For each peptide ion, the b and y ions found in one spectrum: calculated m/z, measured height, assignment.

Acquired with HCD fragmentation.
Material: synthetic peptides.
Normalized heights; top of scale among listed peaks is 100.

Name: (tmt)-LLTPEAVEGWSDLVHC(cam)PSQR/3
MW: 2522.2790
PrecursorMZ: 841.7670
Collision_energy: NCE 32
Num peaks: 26
175.12 34 y1
343.25 34 b1
392.68 56 y6^2
456.34 15 b2
487.26 71 y4
498.76 18 y8^2
557.39 60 b3
599.79 11 y10^2
647.29 70 y5
721.34 30 y12^2
783.48 37 b5
784.35 100 y6
854.52 69 b6
883.42 40 y7
939.00 14 b15^2
953.59 50 b7
996.50 18 y8
1082.63 47 b8
1091.02 10 y19^2
1111.53 18 y9
1139.65 57 b9
1198.56 39 y10
1441.66 19 y12
1570.71 14 y13
1640.87 11 b13
1739.94 11 b14

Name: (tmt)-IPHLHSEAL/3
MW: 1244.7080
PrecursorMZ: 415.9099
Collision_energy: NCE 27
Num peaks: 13
132.10 49 y1
203.14 17 y2
289.19 5 b3^2
343.25 14 b1
345.73 3 b4^2
414.26 44 b5^2
440.31 3 b2
457.77 28 b6^2
522.30 100 b7^2
557.81 88 b8^2
577.37 15 b3
690.45 29 b4
827.51 2 b5

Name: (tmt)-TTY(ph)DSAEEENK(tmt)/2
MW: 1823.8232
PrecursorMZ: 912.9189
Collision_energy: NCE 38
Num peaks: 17
331.22 80 b1
376.28 87 y1
432.27 36 b2
490.32 91 y2
619.36 56 y3
675.30 12 b3
748.40 53 y4
790.32 95 b4
948.48 19 y6
1035.52 100 y7
1077.43 27 b7
1150.54 21 y8
1206.48 25 b8
1335.52 19 b9
1393.57 15 y9
1449.56 17 b10
1494.62 10 y10

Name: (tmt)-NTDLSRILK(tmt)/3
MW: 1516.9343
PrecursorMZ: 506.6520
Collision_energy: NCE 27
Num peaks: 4
376.28 14 y1
458.76 14 b6^2
479.83 100 y6^2
560.29 57 b3

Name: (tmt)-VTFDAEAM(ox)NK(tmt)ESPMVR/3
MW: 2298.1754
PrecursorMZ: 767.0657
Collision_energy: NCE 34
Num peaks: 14
175.12 100 y1
329.24 83 b1
430.29 33 b2
502.28 33 y4
589.31 67 y5
595.33 17 y8^2
692.38 100 b4
704.37 33 y10^2
718.36 17 y6
763.42 33 b5
804.41 33 y12^2
855.94 17 b11^2
892.46 50 b6
899.46 17 b12^2

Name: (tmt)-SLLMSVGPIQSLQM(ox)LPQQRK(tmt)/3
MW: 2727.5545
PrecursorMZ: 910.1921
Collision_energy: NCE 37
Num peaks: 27
266.69 2 y2^2
317.20 57 b1
376.28 43 y1
430.29 82 b2
443.28 43 y5^2
499.82 16 y6^2
532.38 9 y2
543.37 100 b3
573.34 5 y7^2
637.37 7 y8^2
660.44 5 y3
674.41 52 b4
737.42 7 y10^2
761.44 68 b5
788.49 5 y4
801.45 5 y11^2
860.51 66 b6
885.55 100 y5
917.53 80 b7
935.03 11 y14^2
998.63 25 y6
1028.08 7 y16^2
1093.60 5 y17^2
1127.67 16 b9
1145.67 7 y7
1255.73 20 b10
1342.76 5 b11

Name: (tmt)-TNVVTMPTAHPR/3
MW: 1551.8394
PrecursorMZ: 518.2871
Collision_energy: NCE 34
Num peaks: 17
175.12 2 y1
272.17 11 y2
291.16 2 y5^2
331.22 2 b1
339.69 40 y6^2
405.21 3 y7^2
409.23 6 y3
445.26 29 b2
480.27 12 y4
544.33 75 b3
581.32 18 y5
643.40 26 b4
678.37 100 y6
744.45 37 b5
809.41 9 y7
875.49 5 b6
910.46 19 y8